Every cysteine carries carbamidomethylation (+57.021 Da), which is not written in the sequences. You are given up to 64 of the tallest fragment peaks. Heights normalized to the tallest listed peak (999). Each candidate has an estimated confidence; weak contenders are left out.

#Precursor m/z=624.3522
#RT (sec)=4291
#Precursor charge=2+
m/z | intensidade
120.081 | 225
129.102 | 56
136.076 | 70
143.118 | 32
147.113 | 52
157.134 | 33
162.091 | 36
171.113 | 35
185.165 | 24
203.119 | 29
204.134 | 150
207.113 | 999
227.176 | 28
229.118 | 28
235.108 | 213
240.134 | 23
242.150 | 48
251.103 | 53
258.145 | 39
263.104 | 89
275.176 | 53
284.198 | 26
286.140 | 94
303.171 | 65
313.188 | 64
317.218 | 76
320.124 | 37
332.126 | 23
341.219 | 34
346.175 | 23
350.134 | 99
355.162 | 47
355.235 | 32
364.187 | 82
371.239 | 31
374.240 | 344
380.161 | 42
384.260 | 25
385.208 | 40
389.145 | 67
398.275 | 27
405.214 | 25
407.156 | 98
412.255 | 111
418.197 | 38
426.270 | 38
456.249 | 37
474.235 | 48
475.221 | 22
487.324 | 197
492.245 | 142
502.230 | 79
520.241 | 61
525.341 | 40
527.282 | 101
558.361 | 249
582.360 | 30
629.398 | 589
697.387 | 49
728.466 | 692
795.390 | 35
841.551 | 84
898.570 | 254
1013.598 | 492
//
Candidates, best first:
#1 SFDGLVAAIGLGK (99%)
Elemental formula: C57H94N14O17
Error: -1.8 ppm
Matched intensity: 81%
Bonds covered: 11 of 12
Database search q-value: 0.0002
Peptide ends: one end was not made by the enzyme
Order taken from the database: S1-F2
Matched peaks:
m/z 147.11: y1 +K
m/z 204.13: y2 +G
m/z 317.22: y3 +L
m/z 374.24: y4 +G
m/z 487.32: y5 +I
m/z 558.36: y6 +A
m/z 629.40: y7 +A
m/z 728.47: y8 +V
m/z 841.55: y9 +L
m/z 898.57: y10 +G
m/z 1013.60: y11 +D
m/z 235.11: b2 +SF
m/z 350.13: b3 +D
m/z 407.16: b4 +G
m/z 520.24: b5 +L
m/z 129.10: y1-H2O
m/z 332.13: b3-H2O
m/z 389.15: b4-H2O
m/z 502.23: b5-H2O
m/z 207.11: a2
m/z 492.25: a5
m/z 143.12: internal GL-CO
m/z 171.11: internal GL
m/z 242.15: internal VAA
m/z 263.10: internal FD
m/z 284.20: internal LVA
m/z 286.14: internal DGL
m/z 313.19: internal AAIG
m/z 320.12: internal FDG
m/z 341.22: internal GLVA
m/z 355.24: internal LVAA
m/z 385.21: internal DGLV
m/z 120.08: F immonium

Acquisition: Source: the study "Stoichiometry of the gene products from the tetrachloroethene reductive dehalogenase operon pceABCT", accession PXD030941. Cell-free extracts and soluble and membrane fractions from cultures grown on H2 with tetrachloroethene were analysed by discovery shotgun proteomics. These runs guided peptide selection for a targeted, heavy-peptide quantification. Digestion protease: trypsin. MS/MS acquired on Orbitrap Exploris 480.